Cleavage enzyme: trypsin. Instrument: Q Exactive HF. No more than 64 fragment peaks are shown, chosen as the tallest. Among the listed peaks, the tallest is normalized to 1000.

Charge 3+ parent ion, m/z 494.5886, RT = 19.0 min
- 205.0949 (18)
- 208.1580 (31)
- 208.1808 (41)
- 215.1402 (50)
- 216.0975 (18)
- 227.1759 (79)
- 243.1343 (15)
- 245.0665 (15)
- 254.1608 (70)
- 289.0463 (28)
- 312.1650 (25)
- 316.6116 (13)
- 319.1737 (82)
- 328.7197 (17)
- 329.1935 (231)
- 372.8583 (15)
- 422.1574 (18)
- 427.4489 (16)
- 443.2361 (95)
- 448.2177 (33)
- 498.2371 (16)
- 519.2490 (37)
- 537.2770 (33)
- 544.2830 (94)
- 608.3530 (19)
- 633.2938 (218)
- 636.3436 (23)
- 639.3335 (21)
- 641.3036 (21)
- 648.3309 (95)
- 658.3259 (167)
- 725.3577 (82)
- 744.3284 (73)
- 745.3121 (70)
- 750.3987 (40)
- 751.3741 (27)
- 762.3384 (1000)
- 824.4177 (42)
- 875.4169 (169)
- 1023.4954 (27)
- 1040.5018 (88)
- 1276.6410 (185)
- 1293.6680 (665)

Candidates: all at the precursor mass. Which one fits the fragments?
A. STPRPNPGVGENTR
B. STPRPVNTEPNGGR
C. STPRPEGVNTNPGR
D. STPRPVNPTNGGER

Option C: STPRPEGVNTNPGR. How many b and y ions does each candidate match? 4 for A, 2 for B, 8 for C and 3 for D.

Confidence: very strong
Fragment ions: 216.10 int NT | 254.16 int PR | 312.17 y3-NH3 | 329.19 y3 | 443.24 y4 | 537.28 int PRPEG | 544.28 y5 | 636.34 int PRPEGV | 641.30 y6-NH3 | 658.33 y6 | 725.36 b7 | 824.42 b8 | 1040.50 y10 | 1276.64 y12-NH3 | 1293.67 y12